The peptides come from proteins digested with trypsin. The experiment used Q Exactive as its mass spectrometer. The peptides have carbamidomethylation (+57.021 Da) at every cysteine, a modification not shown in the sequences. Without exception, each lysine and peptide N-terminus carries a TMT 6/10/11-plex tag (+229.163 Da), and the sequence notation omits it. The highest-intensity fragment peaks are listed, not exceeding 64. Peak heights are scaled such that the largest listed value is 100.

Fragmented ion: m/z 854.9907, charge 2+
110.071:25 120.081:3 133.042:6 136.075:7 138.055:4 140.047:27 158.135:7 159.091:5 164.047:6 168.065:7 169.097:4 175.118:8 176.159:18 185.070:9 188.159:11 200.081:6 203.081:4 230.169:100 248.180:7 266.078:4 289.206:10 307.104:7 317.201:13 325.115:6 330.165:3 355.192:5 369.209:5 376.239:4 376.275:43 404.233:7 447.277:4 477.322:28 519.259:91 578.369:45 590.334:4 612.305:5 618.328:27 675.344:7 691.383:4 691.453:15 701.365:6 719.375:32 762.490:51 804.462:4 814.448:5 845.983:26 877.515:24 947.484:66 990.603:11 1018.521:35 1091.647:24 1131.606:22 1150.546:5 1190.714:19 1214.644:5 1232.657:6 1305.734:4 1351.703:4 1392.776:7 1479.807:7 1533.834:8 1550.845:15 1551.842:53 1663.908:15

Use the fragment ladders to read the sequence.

The precursor m/z of 854.9907 at charge 2+ translates to a neutral mass of 1707.967 Da.

y series, C-terminal residue first, counted from water plus a proton (19.018):
y1 376.275: +357.257 = K(+229.16)
y2 477.322: +101.047 = T
y3 578.369: +101.047 = T
y4 691.453: +113.084 = L/I
y5 762.490: +71.037 = A
y6 877.515: +115.025 = D
y7 990.603: +113.088 = L/I
y8 1091.647: +101.044 = T
y9 1190.714: +99.067 = V
y10 1305.734: +115.020 = D
y11 1392.776: +87.042 = S
Gap from the last y ion to MH+: 316.20 = S with the terminal +229.16

In the b series, reading runs from the N-terminus and begins at a proton (1.007):
b1 317.201: +316.194 = S with the terminal +229.16
b2 404.233: +87.032 = S
b3 519.259: +115.026 = D
b4 618.328: +99.069 = V
b5 719.375: +101.047 = T
b7 947.484: +228.109 = tentatively D + L/I, or E + V, or M + P, order unknown
b8 1018.521: +71.037 = A
b9 1131.606: +113.085 = L/I
b10 1232.657: +101.051 = T
MH+ less water exceeds the last b ion by 458.31, corresponding to tentatively K(+229.16) + T, order unknown

This spectrum was matched to SSDVTIDAITTK, which has a computed mass of 1707.966 Da. The mass differences alone cannot distinguish L from I.

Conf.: confident
Marked peaks: 376.275 [y1]; 477.322 [y2]; 578.369 [y3]; 691.453 [y4]; 762.490 [y5]; 877.515 [y6]; 990.603 [y7]; 1091.647 [y8]; 1190.714 [y9]; 1305.734 [y10]; 1392.776 [y11]; 317.201 [b1]; 404.233 [b2]; 519.259 [b3]; 618.328 [b4]; 719.375 [b5]; 947.484 [b7]; 1018.521 [b8]; 1131.606 [b9]; 1232.657 [b10]; 701.365 [b5-H2O]; 814.448 [b6-H2O]; 1214.644 [b10-H2O]; 289.206 [a1]; 376.239 [a2]; 590.334 [a4]; 691.383 [a5]; 845.983 [parent-H2O 2+]; 330.165 [int(TID)]; 230.169 [intact tag]